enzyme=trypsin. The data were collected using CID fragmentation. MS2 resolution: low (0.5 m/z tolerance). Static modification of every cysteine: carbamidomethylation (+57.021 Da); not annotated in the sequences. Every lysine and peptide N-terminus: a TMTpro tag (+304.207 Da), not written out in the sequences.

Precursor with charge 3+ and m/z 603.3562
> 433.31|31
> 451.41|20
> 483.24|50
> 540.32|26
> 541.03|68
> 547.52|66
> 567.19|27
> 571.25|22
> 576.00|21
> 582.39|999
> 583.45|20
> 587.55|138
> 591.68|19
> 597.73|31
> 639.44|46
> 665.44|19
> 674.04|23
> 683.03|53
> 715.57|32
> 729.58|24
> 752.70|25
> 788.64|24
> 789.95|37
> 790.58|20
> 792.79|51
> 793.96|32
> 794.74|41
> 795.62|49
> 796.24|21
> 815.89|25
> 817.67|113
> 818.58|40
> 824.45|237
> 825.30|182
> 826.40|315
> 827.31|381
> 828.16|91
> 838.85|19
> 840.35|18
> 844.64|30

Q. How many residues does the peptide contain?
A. Its length is 11 residues.

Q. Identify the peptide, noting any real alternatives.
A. QKVEALSPGDR - 0.99

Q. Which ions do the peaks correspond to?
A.
- 715.57: y7
- 844.64: y8
- 817.67: b10²⁺